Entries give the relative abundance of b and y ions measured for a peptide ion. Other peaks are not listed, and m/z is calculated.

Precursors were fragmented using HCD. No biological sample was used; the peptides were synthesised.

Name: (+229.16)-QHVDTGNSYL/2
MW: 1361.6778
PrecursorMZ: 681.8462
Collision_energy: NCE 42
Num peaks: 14
132.102 4 y1
295.165 8 y2
358.229 53 b1
405.719 10 b5++
434.230 17 b6++
491.251 15 b7++
495.288 100 b2
534.767 4 b8++
594.356 30 b3
709.383 37 b4
810.431 6 b5
867.452 11 b6
981.495 8 b7
1068.527 3 b8

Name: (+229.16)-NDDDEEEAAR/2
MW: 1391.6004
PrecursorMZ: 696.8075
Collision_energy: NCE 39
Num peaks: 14
175.119 100 y1
317.193 39 y3
446.236 38 y4
459.240 43 b2
574.267 35 b3
575.278 29 y5
689.294 87 b4
704.321 60 y6
818.337 52 b5
819.348 35 y7
934.375 28 y8
947.379 52 b6
1076.422 63 b7
1147.459 36 b8

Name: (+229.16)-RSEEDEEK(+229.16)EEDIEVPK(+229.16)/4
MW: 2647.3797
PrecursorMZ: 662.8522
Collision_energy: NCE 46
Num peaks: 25
193.639 3 b1++
237.168 15 y2++
301.677 6 b3++
366.198 6 b4++
376.276 52 y1
386.271 7 b1
423.711 32 b5++
473.328 100 y2
487.924 2 b8+++
488.233 5 b6++
530.939 5 b9+++
552.754 5 b7++
572.397 5 y3
573.953 6 b10+++
602.346 3 b3
612.295 30 b11+++
701.440 2 y4
731.389 10 b4
795.904 3 b9++
846.415 16 b5
860.426 6 b10++
917.939 18 b11++
974.481 1 b12++
975.458 3 b6
1104.501 5 b7

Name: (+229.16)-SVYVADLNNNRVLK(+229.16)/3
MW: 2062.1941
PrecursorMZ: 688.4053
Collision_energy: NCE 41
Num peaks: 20
317.202 100 b1
372.768 5 y4++
376.276 89 y1
416.271 81 b2
429.790 7 y5++
489.360 66 y2
579.334 84 b3
588.428 37 y3
600.375 55 y8++
678.402 45 b4
693.407 3 y10++
738.394 4 b11++
742.941 5 y11++
749.440 20 b5
824.473 4 y12++
864.466 59 b6
977.551 6 b7
1086.658 3 y7
1199.742 5 y8
1385.806 4 y10

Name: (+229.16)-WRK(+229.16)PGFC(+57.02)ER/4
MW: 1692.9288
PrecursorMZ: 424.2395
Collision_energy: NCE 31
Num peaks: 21
175.119 73 y1
232.600 5 y3++
286.679 29 b2++
304.162 17 y2
306.134 3 y4++
310.541 18 b3+++
361.899 12 b5+++
383.171 31 y6++
410.922 14 b6+++
416.250 26 b1
426.903 4 y8+++
464.192 55 y3
464.265 29 b7+++
507.280 83 b8+++
561.800 23 y7++
572.351 5 b2
611.261 31 y4
615.879 3 b6++
668.282 61 y5
760.416 4 b8++
765.335 100 y6

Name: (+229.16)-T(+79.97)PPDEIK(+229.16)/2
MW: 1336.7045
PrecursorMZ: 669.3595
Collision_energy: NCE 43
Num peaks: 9
376.276 100 y1
411.184 53 b1
415.745 9 y5++
464.271 23 y6++
489.360 47 y2
618.402 54 y3
733.429 22 y4
830.482 76 y5
927.535 56 y6

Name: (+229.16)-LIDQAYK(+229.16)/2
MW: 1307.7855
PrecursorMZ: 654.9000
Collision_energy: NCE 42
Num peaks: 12
343.254 100 b1
376.276 54 y1
456.338 26 b2
539.339 36 y2
571.365 79 b3
610.376 20 y3
699.424 27 b4
738.435 22 y4
770.461 16 b5
853.462 12 y5
933.524 4 b6
966.546 7 y6

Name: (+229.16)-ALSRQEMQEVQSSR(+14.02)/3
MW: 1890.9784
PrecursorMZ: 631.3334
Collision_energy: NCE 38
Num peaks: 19
189.135 74 y1
276.167 9 y2
301.207 17 b1
329.216 25 b4++
363.199 14 y3
414.291 21 b2
457.766 34 b6++
491.257 26 y4
501.323 10 b3
523.287 15 b7++
587.316 26 b8++
590.326 39 y5
651.837 100 b9++
701.372 34 b10++
719.368 29 y6
765.401 21 b11++
808.917 13 b12++
847.427 32 y7
978.467 36 y8

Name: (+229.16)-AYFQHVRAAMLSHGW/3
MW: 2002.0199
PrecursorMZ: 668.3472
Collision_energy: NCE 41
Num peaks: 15
205.097 91 y1
262.119 22 y2
301.207 48 b1
399.178 16 y3
438.732 22 b5++
464.271 37 b2
566.317 20 b7++
601.835 10 b8++
611.339 24 b3
637.354 70 b9++
702.874 100 b10++
739.398 39 b4
759.416 25 b11++
802.932 32 b12++
876.457 8 b5

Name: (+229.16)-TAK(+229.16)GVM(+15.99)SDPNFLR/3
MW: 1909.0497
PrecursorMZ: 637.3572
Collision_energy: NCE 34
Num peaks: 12
175.119 14 y1
331.218 4 b1
380.260 5 b3++
402.255 3 b2
408.771 4 b4++
458.305 10 b5++
531.823 3 b6++
632.852 59 b8++
646.367 100 y5
738.400 4 b10++
761.394 1 y6
811.934 3 b11++

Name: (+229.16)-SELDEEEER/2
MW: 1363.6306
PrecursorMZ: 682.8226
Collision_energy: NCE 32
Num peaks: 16
175.119 58 y1
304.162 93 y2
317.202 11 b1
433.204 23 y3
446.245 22 b2
559.329 13 b3
562.247 24 y4
674.356 100 b4
691.289 76 y5
803.398 37 b5
806.316 7 y6
919.400 16 y7
932.441 43 b6
1048.443 9 y8
1061.484 71 b7
1190.526 32 b8